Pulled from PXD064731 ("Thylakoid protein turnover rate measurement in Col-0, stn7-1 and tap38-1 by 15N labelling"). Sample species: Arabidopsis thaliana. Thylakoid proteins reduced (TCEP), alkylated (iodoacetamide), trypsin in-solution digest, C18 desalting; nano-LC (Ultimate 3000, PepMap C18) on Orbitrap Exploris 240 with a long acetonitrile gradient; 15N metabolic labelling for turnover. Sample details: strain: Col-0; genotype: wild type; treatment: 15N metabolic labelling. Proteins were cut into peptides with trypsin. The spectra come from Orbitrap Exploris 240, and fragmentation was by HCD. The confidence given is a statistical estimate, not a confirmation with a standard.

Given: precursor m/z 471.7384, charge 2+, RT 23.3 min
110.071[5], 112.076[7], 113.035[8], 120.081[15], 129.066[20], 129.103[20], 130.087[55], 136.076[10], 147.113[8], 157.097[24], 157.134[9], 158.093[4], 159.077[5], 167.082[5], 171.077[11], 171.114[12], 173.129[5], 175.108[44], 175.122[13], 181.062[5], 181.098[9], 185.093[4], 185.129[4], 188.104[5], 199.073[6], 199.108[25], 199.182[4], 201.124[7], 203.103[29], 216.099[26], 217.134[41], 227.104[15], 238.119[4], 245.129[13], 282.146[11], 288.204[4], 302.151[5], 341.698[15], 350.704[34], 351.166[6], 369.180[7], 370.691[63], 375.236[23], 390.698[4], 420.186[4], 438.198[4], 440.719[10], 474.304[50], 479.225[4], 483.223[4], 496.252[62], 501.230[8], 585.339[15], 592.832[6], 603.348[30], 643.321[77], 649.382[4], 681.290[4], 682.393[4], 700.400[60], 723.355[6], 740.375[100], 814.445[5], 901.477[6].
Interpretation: TTPFGYTR
P(correct): 0.99
Alternatives: -
Monoisotopic mass: 941.4607 Da
Bond coverage: 4 of 7
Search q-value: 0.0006
Residues the ladder does not order: G5-T7
Ion assignments: 175.122 is y1, 496.252 is y4, 643.321 is y5, 740.375 is y6, 370.691 is y6^2, 203.103 is b2, 158.093 is y1-NH3, 479.225 is y4-NH3, 723.355 is y6-NH3, 185.093 is b2-H2O, 282.146 is b3-H2O, 175.108 is a2, 302.151 is PFG internal, 120.081 is immonium F, 136.076 is immonium Y